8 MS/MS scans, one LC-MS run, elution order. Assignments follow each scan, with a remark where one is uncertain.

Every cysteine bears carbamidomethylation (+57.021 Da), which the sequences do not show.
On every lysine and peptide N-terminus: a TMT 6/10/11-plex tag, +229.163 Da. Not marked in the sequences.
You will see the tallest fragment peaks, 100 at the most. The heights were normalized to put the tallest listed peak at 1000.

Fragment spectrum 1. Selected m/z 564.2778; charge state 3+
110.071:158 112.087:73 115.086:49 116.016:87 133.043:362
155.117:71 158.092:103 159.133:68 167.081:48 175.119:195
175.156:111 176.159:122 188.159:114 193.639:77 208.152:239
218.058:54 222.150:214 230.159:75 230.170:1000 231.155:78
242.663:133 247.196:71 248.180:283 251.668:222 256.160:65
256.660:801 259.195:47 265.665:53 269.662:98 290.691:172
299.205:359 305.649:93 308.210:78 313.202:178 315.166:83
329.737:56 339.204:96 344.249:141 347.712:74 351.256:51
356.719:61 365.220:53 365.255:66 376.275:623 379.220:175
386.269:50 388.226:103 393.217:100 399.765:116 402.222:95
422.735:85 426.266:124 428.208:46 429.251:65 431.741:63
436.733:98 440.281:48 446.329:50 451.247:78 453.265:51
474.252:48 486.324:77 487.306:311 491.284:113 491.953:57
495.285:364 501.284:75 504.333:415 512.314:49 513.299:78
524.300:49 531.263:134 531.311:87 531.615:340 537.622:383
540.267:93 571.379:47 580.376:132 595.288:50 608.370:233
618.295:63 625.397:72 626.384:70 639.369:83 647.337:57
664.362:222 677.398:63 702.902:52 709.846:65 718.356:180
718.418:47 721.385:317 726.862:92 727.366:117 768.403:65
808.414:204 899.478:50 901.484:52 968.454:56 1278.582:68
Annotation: 230.170 -> whole tag, 256.660 -> b3-H3PO4++, 376.275 -> y1, 504.333 -> y2, 133.043 -> imm. C(cam), 531.615 -> prec-H3PO4+++, 721.385 -> y4, 487.306 -> y2-NH3, 664.362 -> y3, 222.150 -> b2++, 808.414 -> y5, 313.202 -> b4-H3PO4++, 426.266 -> b2-NH3, 393.217 -> b5-H3PO4++, 436.733 -> b6-H3PO4++, 305.649 -> b3++, 486.324 -> y2-H2O, 193.639 -> b1++, 112.087 -> imm. R-NH3, 625.397 -> b4-H3PO4, 647.337 -> y3-NH3, 968.454 -> y6, 386.269 -> b1, 512.314 -> b3-H3PO4
Best candidate: RGS(ph)LCSGCQK
How sure: secure, 99%
PTMs: phosphorylation on S3 | Share of listed intensity explained: 43% | Source protein: Paxillin (PXN, P49023) | Order not fixed by the main ion series: none

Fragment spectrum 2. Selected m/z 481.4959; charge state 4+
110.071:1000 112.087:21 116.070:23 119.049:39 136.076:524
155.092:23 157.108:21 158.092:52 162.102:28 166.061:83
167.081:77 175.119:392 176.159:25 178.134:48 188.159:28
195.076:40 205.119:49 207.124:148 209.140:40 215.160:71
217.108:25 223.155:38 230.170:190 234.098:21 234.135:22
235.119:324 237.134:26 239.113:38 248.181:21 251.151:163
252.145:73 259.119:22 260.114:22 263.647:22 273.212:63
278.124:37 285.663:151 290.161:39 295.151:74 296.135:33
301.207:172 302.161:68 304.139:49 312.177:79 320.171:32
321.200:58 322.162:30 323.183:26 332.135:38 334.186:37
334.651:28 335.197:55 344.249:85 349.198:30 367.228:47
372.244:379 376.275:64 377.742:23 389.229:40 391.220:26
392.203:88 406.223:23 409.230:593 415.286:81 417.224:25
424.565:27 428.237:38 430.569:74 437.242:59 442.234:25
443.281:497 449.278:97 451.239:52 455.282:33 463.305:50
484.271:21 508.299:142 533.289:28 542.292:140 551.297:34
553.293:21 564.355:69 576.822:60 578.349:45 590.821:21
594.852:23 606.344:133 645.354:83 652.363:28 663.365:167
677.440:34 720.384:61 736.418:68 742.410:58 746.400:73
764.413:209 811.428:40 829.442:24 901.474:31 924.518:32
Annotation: 110.071 -> imm. H, 409.230 -> y3, 136.076 -> imm. Y, 443.281 -> b3, 175.119 -> y1, 372.244 -> b2, 235.119 -> internal-PH, 764.413 -> b6, 230.170 -> whole tag, 301.207 -> b1, 663.365 -> b5, 251.151 -> internal-HL, 207.124 -> internal-PH-CO, 508.299 -> y4, 542.292 -> b9-H3PO4++, 606.344 -> b4, 392.203 -> y3-NH3, 344.249 -> a2, 645.354 -> y5, 415.286 -> a3, 312.177 -> y2, 295.151 -> y2-NH3, 746.400 -> b6-H2O, 736.418 -> a6, 273.212 -> a1, 742.410 -> y6, 158.092 -> y1-NH3, 451.239 -> b7++, 205.119 -> y3++, 578.349 -> a4, 811.428 -> y7-H3PO4, 209.140 -> internal-HV-CO, 239.113 -> internal-TH, 223.155 -> internal-HL-CO, 278.124 -> internal-GTH-H2O, 334.186 -> internal-PHV, 296.135 -> internal-GTH, 924.518 -> y8-H3PO4, 901.474 -> b7, 237.134 -> internal-HV, 391.220 -> y3-H2O, 323.183 -> y5++, 442.234 -> b7-H2O++, 406.223 -> y7-H3PO4++, 112.087 -> imm. R-NH3, 157.108 -> y1-H2O, 590.821 -> b10-H3PO4++
Best candidate: AAAYGTHLS(ph)PHVPHR
How sure: secure, 99%
PTMs: phosphorylation on S9 | Share of listed intensity explained: 75% | Source protein: Integrin beta-4 (ITGB4, P16144) | Peptide ends: one end was not made by the enzyme | Order not fixed by the main ion series: L8-S9

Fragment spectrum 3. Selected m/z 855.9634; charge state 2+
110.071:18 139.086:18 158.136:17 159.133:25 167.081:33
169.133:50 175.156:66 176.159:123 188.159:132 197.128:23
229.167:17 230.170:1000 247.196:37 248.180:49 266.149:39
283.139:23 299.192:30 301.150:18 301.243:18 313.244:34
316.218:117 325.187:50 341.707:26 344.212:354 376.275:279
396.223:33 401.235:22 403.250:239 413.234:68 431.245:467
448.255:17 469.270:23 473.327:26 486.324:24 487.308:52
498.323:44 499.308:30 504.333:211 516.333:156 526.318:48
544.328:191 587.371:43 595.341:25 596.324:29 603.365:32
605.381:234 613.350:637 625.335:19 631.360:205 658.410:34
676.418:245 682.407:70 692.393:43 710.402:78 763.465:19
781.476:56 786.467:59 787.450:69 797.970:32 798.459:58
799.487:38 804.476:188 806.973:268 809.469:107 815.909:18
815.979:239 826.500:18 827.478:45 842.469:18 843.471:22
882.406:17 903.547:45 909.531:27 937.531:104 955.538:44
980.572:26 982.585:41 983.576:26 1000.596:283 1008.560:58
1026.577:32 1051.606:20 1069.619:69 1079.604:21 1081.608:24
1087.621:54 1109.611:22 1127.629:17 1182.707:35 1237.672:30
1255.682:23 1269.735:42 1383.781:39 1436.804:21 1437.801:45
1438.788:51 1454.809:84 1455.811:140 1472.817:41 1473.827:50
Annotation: 230.170 -> whole tag, 613.350 -> b4-H3PO4, 431.245 -> b2, 344.212 -> b1, 1000.596 -> y7, 376.275 -> y1, 806.973 -> prec-H3PO4++, 676.418 -> y4, 403.250 -> a2, 605.381 -> y3, 504.333 -> y2, 544.328 -> b3, 804.476 -> y5, 516.333 -> a3, 316.218 -> a1, 809.469 -> b6-H3PO4, 937.531 -> b7-H3PO4, 710.402 -> b5-H3PO4, 787.450 -> y5-NH3, 1069.619 -> y8-H3PO4, 413.234 -> b2-H2O, 786.467 -> y5-H2O, 1008.560 -> b8-H3PO4, 487.308 -> y2-NH3, 169.133 -> internal-PV-CO, 325.187 -> internal-PVQ, 526.318 -> b3-H2O, 903.547 -> y6, 587.371 -> y3-H2O, 1269.735 -> y10-H3PO4, 982.585 -> y7-H2O, 1182.707 -> y9-H3PO4, 658.410 -> y4-H2O, 396.223 -> internal-PVQA, 1237.672 -> b10-H3PO4, 983.576 -> y7-NH3, 486.324 -> y2-H2O, 197.128 -> internal-PV, 283.139 -> internal-QAT-H2O, 1109.611 -> b9-H3PO4, 301.150 -> internal-QAT
Best candidate: NSLS(ph)PVQATQK
How sure: secure, 99%
PTMs: phosphorylation on S4 | Share of listed intensity explained: 70% | Source protein: Ladinin-1 (LAD1, O00515) | Order not fixed by the main ion series: none

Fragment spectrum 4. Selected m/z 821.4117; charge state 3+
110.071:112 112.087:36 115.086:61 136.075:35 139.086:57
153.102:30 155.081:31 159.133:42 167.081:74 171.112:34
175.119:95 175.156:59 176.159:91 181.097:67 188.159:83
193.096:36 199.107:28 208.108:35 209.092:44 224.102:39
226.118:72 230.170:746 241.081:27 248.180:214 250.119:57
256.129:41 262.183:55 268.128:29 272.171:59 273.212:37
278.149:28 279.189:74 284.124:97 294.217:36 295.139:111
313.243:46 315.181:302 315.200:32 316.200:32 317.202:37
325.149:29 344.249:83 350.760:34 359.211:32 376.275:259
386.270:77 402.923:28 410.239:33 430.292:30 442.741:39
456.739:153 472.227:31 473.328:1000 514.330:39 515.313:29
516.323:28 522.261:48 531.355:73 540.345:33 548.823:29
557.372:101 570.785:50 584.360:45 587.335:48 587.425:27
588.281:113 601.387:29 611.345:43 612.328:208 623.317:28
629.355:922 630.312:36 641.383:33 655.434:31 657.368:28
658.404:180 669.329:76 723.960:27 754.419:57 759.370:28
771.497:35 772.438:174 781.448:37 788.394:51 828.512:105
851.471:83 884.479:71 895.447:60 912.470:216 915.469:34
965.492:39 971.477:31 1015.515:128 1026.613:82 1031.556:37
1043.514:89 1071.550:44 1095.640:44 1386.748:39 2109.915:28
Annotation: 473.328 -> y2, 629.355 -> b4, 230.170 -> whole tag, 315.181 -> b4++, 376.275 -> y1, 912.470 -> b7, 612.328 -> b4-NH3, 658.404 -> y4, 456.739 -> b7++, 1015.515 -> a8, 828.512 -> y6, 284.124 -> internal-PGE, 1043.514 -> b8, 1026.613 -> y8, 386.270 -> b1, 669.329 -> b11-H3PO4++, 226.118 -> internal-PQ, 884.479 -> a7, 181.097 -> internal-PT-H2O, 895.447 -> b7-NH3, 570.785 -> b9++, 522.261 -> b8++, 584.360 -> y3-NH3, 1095.640 -> y9-H3PO4, 611.345 -> b4-H2O, 256.129 -> internal-PTG, 514.330 -> b3, 112.087 -> imm. R-NH3, 771.497 -> y5, 171.112 -> internal-GL, 641.383 -> y4-NH3, 155.081 -> internal-PG, 601.387 -> y3, 199.107 -> internal-PT
Best candidate: RAGDPGEMPQS(ph)PTGLGQPK as its M+1 isotope
How sure: secure, 98%
PTMs: phosphorylation on S11 | Share of listed intensity explained: 61% | Source protein: Bromodomain adjacent to zinc finger domain protein 2A (BAZ2A, Q9UIF9) | Order not fixed by the main ion series: A2-G3, P5-E7, Q10-S11, P12-T13

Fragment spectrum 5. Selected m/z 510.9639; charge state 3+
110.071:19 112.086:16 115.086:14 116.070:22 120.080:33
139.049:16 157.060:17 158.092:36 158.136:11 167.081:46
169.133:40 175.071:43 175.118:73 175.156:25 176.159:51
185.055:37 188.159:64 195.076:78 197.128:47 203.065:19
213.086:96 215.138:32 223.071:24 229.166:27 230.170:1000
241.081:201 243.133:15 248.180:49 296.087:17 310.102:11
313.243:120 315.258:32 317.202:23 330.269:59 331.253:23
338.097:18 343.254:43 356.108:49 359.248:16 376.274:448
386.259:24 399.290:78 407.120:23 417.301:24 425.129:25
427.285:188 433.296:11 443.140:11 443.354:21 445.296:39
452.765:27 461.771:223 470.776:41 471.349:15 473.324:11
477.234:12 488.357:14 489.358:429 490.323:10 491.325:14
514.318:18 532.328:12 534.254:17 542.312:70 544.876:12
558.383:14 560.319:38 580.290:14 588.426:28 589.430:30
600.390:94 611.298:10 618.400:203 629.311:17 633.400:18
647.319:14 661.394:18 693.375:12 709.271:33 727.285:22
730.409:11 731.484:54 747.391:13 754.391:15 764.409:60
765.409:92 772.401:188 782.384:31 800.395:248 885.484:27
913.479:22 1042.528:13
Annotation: none
Best candidate: none found

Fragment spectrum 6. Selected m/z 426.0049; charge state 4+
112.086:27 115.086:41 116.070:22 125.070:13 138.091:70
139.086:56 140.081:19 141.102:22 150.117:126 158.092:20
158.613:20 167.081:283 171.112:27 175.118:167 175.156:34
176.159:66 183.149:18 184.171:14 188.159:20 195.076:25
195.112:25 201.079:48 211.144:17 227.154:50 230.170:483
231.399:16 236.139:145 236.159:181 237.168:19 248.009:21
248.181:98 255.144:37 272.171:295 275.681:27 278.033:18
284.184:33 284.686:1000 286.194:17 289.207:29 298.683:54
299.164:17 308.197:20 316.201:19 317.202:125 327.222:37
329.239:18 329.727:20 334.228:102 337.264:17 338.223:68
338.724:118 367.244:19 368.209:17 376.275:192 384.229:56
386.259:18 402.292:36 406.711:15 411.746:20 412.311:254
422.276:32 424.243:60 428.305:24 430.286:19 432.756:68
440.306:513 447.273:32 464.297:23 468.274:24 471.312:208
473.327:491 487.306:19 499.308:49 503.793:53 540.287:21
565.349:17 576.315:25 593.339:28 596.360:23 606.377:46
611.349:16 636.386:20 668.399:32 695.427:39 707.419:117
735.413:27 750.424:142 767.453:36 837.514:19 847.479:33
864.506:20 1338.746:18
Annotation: 230.170 -> whole tag, 272.171 -> y2, 471.312 -> a3, 175.118 -> y1, 750.424 -> y6-NH3, 317.202 -> b1, 432.756 -> y7++, 424.243 -> y7-NH3++, 384.229 -> y6++, 503.793 -> y9++, 499.308 -> b3, 695.427 -> b5, 255.144 -> y2-NH3, 767.453 -> y6, 402.292 -> a2, 847.479 -> y7-NH3, 289.207 -> a1, 593.339 -> y11-NH3++, 112.086 -> imm. R-NH3, 468.274 -> y8++, 596.360 -> b4, 464.297 -> internal-PPLR, 540.287 -> y4-NH3, 158.092 -> y1-NH3, 308.197 -> internal-PPL, 864.506 -> y7, 430.286 -> b2, 367.244 -> internal-PLR
Best candidate: SLS(-h2o)PVAAPPLREPR
How sure: probable, 90%
PTMs: dehydration on S3 | Share of listed intensity explained: 30% | Source protein: Putative RNA-binding protein 15B (RBM15B, Q8NDT2) | Order not fixed by the main ion series: P9-E12

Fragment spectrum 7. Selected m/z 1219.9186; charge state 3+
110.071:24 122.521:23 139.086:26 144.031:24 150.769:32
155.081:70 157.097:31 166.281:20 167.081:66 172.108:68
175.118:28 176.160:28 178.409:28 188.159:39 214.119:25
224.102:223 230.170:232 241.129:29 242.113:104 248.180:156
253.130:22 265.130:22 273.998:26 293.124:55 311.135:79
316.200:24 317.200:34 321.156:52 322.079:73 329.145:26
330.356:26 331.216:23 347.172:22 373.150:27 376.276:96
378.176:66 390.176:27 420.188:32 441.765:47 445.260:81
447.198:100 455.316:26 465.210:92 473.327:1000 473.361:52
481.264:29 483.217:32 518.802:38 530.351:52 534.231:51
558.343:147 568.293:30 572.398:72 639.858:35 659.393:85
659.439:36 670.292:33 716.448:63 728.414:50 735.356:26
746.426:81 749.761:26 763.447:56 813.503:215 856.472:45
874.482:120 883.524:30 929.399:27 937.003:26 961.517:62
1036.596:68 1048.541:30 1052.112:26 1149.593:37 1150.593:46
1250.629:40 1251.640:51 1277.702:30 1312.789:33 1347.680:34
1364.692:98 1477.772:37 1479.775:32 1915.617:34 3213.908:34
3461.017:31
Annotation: 473.327 -> y2, 230.170 -> whole tag, 224.102 -> internal-PGS-H2O, 813.503 -> y6, 558.343 -> b3, 874.482 -> b6, 242.113 -> internal-PGS, 1364.692 -> b11, 376.276 -> y1, 659.393 -> b4, 445.260 -> b2, 746.426 -> b5, 322.079 -> internal-PGS(ph), 572.398 -> y3, 155.081 -> internal-PG, 1036.596 -> y9-H3PO4, 716.448 -> y5, 961.517 -> b7, 530.351 -> a3, 1251.640 -> b10 isotope, 728.414 -> b5-H2O, 441.765 -> y7-H3PO4++, 1150.593 -> b9 isotope, 856.472 -> b6-H2O, 1250.629 -> b10, 518.802 -> y9-H3PO4++, 1477.772 -> b12, 1149.593 -> b9, 659.439 -> y4, 483.217 -> internal-PGSPGS, 1277.702 -> y12-H3PO4, 1048.541 -> b8, 329.145 -> internal-SPGS, 455.316 -> y2-H2O, 331.216 -> b1
Best candidate: TNLTSQSSTTNLPGS(ph)PGSPGSPGSPGS(ph)PGSVPK as its M+2 isotope
How sure: outside chance, 35%
Runners-up: TNLTSQSSTTNLPGSPGS(ph)PGSPGSPGS(ph)PGSVPK as its M+2 isotope [outside chance, 30%]; TNLTSQSSTTNLPGSPGSPGS(ph)PGSPGS(ph)PGSVPK as its M+2 isotope [outside chance, 30%]
Source protein: Serine/threonine-protein phosphatase 4 regulatory subunit 3A (PPP4R3A, Q6IN85)

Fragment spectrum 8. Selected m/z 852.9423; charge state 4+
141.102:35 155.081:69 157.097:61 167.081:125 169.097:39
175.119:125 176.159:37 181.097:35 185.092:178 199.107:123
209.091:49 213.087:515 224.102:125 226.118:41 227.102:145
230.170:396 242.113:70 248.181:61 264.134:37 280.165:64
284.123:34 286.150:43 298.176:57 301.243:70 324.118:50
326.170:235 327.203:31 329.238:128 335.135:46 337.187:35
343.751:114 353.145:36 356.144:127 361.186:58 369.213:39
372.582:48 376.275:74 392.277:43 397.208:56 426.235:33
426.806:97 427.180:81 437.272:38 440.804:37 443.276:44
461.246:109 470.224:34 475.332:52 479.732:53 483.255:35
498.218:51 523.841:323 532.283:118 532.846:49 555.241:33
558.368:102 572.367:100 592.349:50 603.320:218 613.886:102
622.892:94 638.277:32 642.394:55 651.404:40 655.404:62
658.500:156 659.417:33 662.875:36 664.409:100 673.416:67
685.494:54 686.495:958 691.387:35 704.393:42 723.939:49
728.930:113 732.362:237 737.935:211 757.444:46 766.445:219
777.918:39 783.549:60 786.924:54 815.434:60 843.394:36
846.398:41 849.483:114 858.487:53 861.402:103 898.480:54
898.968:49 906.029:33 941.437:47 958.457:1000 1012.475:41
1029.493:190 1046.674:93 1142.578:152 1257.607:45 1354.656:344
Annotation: 958.457 -> y9, 686.495 -> b2, 213.087 -> internal-PD, 230.170 -> whole tag, 1354.656 -> y13, 523.841 -> b6-H3PO4++, 732.362 -> y7, 326.170 -> internal-PDL, 766.445 -> b11-H3PO4++, 603.320 -> y6, 737.935 -> b10-H3PO4++, 1029.493 -> y10, 185.092 -> internal-PS, 658.500 -> a2, 1142.578 -> y11, 227.102 -> internal-PE, 329.238 -> b1, 356.144 -> internal-PEE, 175.119 -> y1, 167.081 -> internal-PS-H2O, 224.102 -> internal-GPS-H2O, 199.107 -> internal-PT, 532.283 -> y5, 343.751 -> b2++, 461.246 -> y4, 861.402 -> y8, 572.367 -> b7-H3PO4++, 622.892 -> b8-H3PO4++, 1046.674 -> b6-H3PO4, 427.180 -> internal-APEE, 242.113 -> internal-GPS, 301.243 -> a1, 155.081 -> internal-GP, 673.416 -> b9-H3PO4++, 280.165 -> internal-PSL-H2O, 157.097 -> internal-PS-CO, 783.549 -> b3, 815.434 -> b11++, 298.176 -> internal-PSL, 397.208 -> internal-PDLA, 786.924 -> b10++, 898.480 -> b13-H2O++, 479.732 -> y9++, 858.487 -> b13-H3PO4++, 498.218 -> internal-PEEAA, 209.091 -> internal-PE-H2O, 898.968 -> b13-NH3++, 941.437 -> y9-NH3, 1257.607 -> y12, 392.277 -> b3++, 286.150 -> y2-NH3, 226.118 -> internal-QP, 1012.475 -> y10-NH3, 169.097 -> internal-AP, 777.918 -> b10-H2O++, 440.804 -> b4++, 662.875 -> b8-H2O++, 843.394 -> y8-H2O, 181.097 -> internal-PT-H2O, 141.102 -> internal-AP-CO, 284.123 -> internal-EGP, 555.241 -> internal-PEEAAG, 426.235 -> internal-PSLQ
Best candidate: VKPPPS(ph)PTTEGPSLQPDLAPEEAAGTQR
How sure: secure, 98%
PTMs: phosphorylation on S6 | Share of listed intensity explained: 81% | Source protein: PALM2-AKAP2 fusion protein (PALM2AKAP2, Q9Y2D5) | Order not fixed by the main ion series: P5-E10, P12-Q15, G25-Q27

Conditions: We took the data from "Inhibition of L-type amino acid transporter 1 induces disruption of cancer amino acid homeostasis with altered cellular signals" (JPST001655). Species: Homo sapiens. Recorded for this sample: material: biliary tract cancer cells; strain: KKU-213; time: 30 min; extract: Fe(III)-IMAC phosphopeptide enrichment. Proteins were digested with trypsin. Acquired on Q Exactive.